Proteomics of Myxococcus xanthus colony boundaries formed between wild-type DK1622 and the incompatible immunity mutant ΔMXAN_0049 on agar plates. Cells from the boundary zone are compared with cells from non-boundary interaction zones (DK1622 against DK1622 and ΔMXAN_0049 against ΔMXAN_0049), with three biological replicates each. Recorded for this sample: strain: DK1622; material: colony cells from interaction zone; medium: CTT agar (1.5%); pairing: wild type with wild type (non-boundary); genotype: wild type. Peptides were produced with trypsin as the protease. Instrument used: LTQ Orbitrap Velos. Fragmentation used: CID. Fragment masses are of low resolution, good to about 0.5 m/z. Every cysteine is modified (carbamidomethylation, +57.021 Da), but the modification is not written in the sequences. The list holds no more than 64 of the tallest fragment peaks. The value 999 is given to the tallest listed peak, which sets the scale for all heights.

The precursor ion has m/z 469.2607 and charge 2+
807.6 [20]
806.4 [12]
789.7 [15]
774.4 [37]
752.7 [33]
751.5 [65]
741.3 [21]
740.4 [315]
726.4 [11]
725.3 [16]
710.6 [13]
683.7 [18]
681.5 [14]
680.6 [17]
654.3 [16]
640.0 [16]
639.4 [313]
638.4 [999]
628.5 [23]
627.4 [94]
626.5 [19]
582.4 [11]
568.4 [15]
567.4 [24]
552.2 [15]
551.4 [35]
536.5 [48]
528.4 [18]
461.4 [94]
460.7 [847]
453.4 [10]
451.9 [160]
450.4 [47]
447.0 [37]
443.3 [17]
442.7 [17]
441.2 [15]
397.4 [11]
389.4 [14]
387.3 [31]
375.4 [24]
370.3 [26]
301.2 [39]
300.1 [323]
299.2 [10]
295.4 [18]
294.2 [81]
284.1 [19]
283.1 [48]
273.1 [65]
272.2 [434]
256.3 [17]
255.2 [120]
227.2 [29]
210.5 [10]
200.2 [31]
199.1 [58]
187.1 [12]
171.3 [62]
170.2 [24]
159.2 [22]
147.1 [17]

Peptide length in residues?
8 amino acid residues.

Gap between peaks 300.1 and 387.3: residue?
Difference 87.2, in line with serine (S) (residue mass 87.0).

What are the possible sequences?
WLSTGVFK
Confidence: 99%

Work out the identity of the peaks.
[(638.4, "y6+"), (460.7, "precursor-H2O++"), (272.2, "a2+"), (300.1, "b2+"), (639.4, "y6+ 13C"), (627.4, "b6-NH3+"), (294.2, "y2+"), (751.5, "y7+"), (450.4, "y4+"), (774.4, "b7-NH3+"), (551.4, "y5+"), (752.7, "y7+ 13C"), (387.3, "b3+"), (628.5, "b6-NH3+ 13C"), (552.2, "y5+ 13C")]